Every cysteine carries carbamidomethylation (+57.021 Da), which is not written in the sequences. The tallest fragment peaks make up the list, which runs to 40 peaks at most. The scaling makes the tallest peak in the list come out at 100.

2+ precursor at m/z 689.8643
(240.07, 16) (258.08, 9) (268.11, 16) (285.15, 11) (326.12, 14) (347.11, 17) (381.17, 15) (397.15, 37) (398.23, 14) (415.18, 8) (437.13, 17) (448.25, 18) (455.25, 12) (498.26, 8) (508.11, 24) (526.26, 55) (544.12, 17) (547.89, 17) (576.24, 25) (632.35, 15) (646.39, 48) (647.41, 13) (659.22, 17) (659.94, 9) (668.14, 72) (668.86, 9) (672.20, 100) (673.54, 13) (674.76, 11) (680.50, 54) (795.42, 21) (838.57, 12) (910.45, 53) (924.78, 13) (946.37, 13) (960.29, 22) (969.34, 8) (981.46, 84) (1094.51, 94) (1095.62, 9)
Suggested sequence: K[Carbamyl]IIADYEQDLK (moderate) or [Carbamyl]-KIIADYEQDLK (very weak)
Localization is not certain.
Source protein: Iron-uptake system-binding protein (feuA, P40409) | Protein positions: 168-178
Fragment ions (top candidate): 268.11 b2-NH3+; 285.15 b2+; 381.17 b3-NH3+; 547.89 y9++; 632.35 y5+; 680.50 p-H2O++; 795.42 y6+; 910.45 y7+; 981.46 y8+; 1094.51 y9+; 1095.62 y9+ iso1

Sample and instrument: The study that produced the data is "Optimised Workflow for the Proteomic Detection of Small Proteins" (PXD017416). Species: Bacillus subtilis subsp. subtilis str. 168. The peptides come from proteins digested with trypsin. Acquired with CID fragmentation. Expect fragment mass errors of up to 0.5 m/z.